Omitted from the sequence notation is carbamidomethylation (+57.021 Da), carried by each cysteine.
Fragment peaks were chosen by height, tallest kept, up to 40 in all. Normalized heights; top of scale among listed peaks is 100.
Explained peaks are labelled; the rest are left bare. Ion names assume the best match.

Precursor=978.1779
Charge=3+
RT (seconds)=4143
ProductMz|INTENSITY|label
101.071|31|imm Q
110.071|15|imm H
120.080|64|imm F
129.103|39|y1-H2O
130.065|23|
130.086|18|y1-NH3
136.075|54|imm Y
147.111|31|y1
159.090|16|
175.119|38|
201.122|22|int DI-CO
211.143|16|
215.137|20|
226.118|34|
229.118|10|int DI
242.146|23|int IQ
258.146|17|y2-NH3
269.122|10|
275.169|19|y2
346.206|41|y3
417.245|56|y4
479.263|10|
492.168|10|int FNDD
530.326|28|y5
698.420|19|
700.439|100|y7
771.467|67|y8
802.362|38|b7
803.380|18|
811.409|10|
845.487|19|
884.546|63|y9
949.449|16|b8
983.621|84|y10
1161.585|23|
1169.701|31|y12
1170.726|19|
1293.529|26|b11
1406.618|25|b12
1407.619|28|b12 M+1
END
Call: YSDSHLVFNDDIQGTASVVLAGLIAAQK 0.90
PTMs: none | Formula: C130H206N34O43 | Mass error: +4.8 ppm | Intensity explained: 78% | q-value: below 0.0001 | Protein's organism: Arabidopsis thaliana | Neutral mass: 2931.512 Da

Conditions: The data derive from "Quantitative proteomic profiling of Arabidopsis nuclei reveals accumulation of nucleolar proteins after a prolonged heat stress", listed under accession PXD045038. This one is from Arabidopsis thaliana. Conditions of this sample: strain: Col-0; material: seedling nuclei; time: 15-day-old seedlings; medium: MS medium with 1% sucrose; extract: nuclear protein extract. Proteins were proteolysed with trypsin. Mass spectrometer used: Q Exactive Plus.